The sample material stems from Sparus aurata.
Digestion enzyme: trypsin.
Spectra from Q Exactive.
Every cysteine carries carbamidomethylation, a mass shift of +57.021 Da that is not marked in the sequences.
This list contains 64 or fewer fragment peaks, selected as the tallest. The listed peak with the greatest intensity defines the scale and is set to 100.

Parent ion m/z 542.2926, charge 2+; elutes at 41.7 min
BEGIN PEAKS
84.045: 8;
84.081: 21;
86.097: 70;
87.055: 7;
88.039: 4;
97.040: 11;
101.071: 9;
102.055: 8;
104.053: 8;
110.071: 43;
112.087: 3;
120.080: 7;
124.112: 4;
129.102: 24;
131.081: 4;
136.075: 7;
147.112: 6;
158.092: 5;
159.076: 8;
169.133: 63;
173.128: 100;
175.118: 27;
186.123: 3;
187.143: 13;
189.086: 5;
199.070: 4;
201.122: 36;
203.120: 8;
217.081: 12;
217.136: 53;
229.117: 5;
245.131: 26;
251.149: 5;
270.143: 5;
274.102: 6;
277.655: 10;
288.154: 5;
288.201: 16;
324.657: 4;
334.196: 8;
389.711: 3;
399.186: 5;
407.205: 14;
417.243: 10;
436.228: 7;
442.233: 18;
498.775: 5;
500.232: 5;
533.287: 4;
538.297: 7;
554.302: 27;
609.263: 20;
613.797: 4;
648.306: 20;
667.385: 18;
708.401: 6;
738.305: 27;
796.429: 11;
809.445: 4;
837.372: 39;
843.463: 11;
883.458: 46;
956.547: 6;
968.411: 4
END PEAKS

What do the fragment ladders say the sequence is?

The precursor's neutral mass is 1082.571 Da, given m/z 542.2926 and charge 2+.

The y-ion series, read from the C-terminus, with a start of 19.018 (water plus a proton):
y1 175.118: +156.100 = R
y2 288.201: +113.083 = L/I
y3 417.243: +129.042 = E
y4 554.302: +137.059 = H
y5 667.385: +113.083 = L/I
y6 796.429: +129.044 = E
y7 883.458: +87.029 = S
What is left from the last y ion to MH+: 200.12 = a gap that could be L/I + S, or T + V

From a start of one proton (1.007), the b ions read from the N-terminal end:
b2 201.122: +200.115 = a gap that could be L/I + S, or T + V
b3 288.154: +87.032 = S

So far the sequence reads (200.115 Da)SELHELR, with masses in place of the unread parts. I and L are not distinguished.

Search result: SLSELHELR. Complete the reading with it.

200.115 = SL (calculated 200.116)
Peptide mass: 1082.572 Da (calculated).

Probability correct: 0.99
Marked peaks: 84.045 imm E-H2O | 86.097 imm L/I | 102.055 imm E | 110.071 imm H | 112.087 imm R-NH3 | 158.092 y1-NH3 | 173.128 a2 | 175.118 y1 | 189.086 internal SE-CO | 199.070 internal SE-H2O | 201.122 b2 | 217.081 internal SE | 251.149 internal LH | 270.143 b3-H2O | 277.655 y4++ | 288.154 b3 | 288.201 y2 | 334.196 y5++ | 389.711 y6-H2O++ | 399.186 b4-H2O | 417.243 y3 | 442.233 y7++ | 498.775 y8++ | 533.287 p-H2O++ | 554.302 y4 | 667.385 y5 | 796.429 y6 | 883.458 y7